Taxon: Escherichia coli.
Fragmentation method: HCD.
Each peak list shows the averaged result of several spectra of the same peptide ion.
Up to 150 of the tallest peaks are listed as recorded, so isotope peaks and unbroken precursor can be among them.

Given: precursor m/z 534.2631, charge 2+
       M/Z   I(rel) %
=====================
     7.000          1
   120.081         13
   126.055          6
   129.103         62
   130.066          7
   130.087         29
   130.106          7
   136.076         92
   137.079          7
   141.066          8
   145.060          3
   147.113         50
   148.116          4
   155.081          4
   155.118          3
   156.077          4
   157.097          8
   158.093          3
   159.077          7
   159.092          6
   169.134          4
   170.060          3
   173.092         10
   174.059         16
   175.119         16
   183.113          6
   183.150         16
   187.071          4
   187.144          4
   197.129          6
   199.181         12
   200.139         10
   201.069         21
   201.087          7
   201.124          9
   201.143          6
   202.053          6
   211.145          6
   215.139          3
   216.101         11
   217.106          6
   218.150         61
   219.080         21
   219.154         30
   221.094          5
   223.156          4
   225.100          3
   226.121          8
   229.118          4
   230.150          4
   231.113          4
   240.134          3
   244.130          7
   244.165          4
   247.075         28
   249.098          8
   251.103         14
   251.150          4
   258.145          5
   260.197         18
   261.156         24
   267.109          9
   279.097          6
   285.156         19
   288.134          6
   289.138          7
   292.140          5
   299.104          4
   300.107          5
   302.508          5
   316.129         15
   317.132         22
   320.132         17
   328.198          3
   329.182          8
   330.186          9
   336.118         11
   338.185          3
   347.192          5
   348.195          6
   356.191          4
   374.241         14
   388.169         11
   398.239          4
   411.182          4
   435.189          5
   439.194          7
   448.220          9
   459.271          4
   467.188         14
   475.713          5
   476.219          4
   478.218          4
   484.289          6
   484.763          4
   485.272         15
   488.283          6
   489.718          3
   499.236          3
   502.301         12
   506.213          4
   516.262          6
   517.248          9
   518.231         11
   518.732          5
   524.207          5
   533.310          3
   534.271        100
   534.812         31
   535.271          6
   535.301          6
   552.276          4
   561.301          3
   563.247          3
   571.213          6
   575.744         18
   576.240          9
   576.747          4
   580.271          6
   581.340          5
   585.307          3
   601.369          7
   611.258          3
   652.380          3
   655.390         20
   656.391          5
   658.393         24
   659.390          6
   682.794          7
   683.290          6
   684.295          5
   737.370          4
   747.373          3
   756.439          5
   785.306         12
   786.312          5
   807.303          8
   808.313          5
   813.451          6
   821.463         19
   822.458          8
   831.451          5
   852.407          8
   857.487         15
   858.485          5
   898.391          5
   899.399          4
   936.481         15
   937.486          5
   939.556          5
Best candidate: MDYGVQINK (secure, 99%)
Mods: none | Chemical formula: C46H74N12O15S | Monoisotopic mass: 1066.5117 Da | Protein: Ribonucleoside-diphosphate reductase 1 subunit alpha (nrdA, P00452) | Location: 333-341 | Species: Escherichia coli
Explained peaks:
534.271 prec^2
136.076 imm. Y
129.103 y1-H2O
147.113 y1
130.087 y1-NH3
247.075 b2
658.393 y6
261.156 y2
219.080 a2
285.156 GVQ internal
936.481 y8
485.272 y4-NH3
374.241 y3
502.301 y4
336.118 DYG internal
448.220 YGVQ internal
244.130 y2-NH3
130.106 y1-H2O M+1
601.369 y5
137.079 imm. Y M+1
484.289 y4-H2O
659.390 y6 M+1
937.486 y8 M+1
435.189 DYGV internal
148.116 y1 M+1
356.191 QIN internal
398.239 GVQI internal